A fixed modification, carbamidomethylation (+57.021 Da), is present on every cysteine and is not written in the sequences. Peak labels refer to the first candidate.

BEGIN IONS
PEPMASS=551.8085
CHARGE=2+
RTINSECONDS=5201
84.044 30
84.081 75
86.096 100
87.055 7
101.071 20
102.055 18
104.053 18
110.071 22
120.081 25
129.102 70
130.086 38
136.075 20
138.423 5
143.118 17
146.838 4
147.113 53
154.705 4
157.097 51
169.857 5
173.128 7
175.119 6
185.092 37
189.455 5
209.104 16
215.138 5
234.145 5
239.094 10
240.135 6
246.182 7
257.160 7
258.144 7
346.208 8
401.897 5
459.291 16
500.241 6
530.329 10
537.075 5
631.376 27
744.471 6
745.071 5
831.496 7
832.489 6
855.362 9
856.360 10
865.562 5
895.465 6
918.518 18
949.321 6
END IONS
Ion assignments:
147.11,y1
346.21,y3
459.29,y4
530.33,y5
631.38,y6
744.47,y7
831.50,y8
918.52,y9
185.09,b2
129.10,y1-H2O
130.09,y1-NH3
258.14,y2-NH3
257.16,y5-NH3++
157.10,a2
215.14,internal LT
84.04,imm Q-NH3
84.08,imm K-NH3
86.10,imm L/I
101.07,imm Q
Candidate sequences: {"SPSSLTALAQK": 0.99}
Modifications: none
Error: -0.5 ppm
Bonds covered: 8 of 10
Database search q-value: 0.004
Specificity: one end was not made by the enzyme
Stretches of unproven order: S1-P2, A9-Q10

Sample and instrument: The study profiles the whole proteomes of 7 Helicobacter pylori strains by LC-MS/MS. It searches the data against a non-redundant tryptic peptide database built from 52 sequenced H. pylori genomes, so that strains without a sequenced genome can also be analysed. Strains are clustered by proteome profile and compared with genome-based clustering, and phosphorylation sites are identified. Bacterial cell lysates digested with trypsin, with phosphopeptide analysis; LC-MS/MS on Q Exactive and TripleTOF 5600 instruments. Sample conditions: organism: Helicobacter pylori. Proteins were digested with trypsin.